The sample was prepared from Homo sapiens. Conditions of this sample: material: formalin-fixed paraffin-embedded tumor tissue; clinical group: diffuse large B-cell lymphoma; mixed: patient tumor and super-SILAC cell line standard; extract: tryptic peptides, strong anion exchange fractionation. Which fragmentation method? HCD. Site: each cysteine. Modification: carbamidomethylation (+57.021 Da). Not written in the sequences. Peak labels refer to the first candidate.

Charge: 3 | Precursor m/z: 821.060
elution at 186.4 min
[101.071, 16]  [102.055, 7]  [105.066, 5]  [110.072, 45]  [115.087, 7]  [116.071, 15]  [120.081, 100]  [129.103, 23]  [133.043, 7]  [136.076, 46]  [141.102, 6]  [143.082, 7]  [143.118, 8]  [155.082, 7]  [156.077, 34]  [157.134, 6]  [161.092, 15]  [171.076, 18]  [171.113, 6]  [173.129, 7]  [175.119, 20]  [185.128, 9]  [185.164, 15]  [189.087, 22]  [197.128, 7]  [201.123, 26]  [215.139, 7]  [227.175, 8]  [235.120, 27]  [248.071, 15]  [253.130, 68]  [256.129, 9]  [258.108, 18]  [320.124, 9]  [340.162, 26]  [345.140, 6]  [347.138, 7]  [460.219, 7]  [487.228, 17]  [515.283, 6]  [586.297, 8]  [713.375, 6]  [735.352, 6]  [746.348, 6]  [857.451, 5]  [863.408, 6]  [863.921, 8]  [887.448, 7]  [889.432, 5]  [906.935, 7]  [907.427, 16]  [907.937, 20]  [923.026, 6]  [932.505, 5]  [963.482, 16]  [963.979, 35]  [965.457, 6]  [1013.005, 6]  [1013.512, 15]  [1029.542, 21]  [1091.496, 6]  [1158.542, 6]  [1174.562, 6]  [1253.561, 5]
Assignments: imm H at 110.072; imm F at 120.081; imm C(cam) at 133.043; int. AV-CO at 143.118; y1 at 156.077; a2 at 161.092; b2-H2O at 171.076; int. AV at 171.113; int. LS-CO at 173.129; b2 at 189.087; int. LS at 201.123; y2-H2O at 235.120; int. SC at 248.071; y2 at 253.130; b3-H2O at 258.108; y3 at 340.162; int. SCV at 347.138; int. SCVL at 460.219; y4 at 487.228; y5 at 586.297; y13++ at 735.352; y8 at 857.451; y16++ at 863.921; y17++ at 907.427; y18++ at 963.979; y19++ at 1013.512
Best match: STSCVLSSAVHSQ(+0.98)CVTGLVFSPH
Reliability: fair
Other contenders: STSCVLSSAVHSQCVTGLVFSPH selected as M+1, speculative
The extra dalton could be deamidation or an isotope peak.
From protein: Methylosome protein WDR77 (WDR77, Q9BQA1)